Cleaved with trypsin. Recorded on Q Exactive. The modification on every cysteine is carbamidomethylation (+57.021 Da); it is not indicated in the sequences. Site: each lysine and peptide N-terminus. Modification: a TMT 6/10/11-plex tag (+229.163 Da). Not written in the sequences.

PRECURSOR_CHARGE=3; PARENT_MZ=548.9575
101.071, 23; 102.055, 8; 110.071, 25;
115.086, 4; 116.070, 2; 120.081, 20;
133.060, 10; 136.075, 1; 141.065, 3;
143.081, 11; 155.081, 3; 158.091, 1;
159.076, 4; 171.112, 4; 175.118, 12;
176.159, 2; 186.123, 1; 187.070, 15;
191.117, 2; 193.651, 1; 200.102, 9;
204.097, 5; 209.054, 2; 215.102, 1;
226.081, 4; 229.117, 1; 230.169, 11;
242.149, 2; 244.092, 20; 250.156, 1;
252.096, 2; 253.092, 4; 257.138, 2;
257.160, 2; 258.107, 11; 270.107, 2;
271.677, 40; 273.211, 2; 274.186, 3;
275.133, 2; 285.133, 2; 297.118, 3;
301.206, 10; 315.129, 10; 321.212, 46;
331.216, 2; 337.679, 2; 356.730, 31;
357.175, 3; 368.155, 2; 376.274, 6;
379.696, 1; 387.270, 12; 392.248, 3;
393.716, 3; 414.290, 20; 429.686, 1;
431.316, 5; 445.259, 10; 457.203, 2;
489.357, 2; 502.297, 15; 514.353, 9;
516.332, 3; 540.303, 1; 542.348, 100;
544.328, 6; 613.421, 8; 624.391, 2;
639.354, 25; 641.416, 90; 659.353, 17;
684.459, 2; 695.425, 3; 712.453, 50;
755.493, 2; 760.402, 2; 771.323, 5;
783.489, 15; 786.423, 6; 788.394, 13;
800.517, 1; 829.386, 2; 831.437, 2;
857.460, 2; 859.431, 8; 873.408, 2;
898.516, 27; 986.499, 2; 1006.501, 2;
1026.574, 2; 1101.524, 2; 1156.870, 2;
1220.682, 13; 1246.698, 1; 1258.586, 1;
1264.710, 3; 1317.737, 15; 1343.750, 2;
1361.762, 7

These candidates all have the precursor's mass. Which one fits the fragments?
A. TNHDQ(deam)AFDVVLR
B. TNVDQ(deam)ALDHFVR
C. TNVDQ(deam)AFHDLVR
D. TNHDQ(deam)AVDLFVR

Best fit: C
Tally of matched b and y ions: 5 for A, 13 for B, 18 for C and 4 for D.

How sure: 0.99
Peaks accounted for:
m/z 175.118: y1
m/z 274.186: y2
m/z 387.270: y3
m/z 502.297: y4
m/z 639.354: y5
m/z 786.423: y6
m/z 393.716: y6++
m/z 857.460: y7
m/z 986.499: y8
m/z 1101.524: y9
m/z 331.216: b1
m/z 445.259: b2
m/z 544.328: b3
m/z 659.353: b4
m/z 788.394: b5
m/z 859.431: b6
m/z 1006.501: b7
m/z 1258.586: b9
m/z 158.091: y1-NH3
m/z 257.160: y2-NH3
m/z 516.332: a3
m/z 760.402: a5
m/z 831.437: a6
m/z 110.071: H immonium
m/z 120.081: F immonium
m/z 230.169: cleaved tag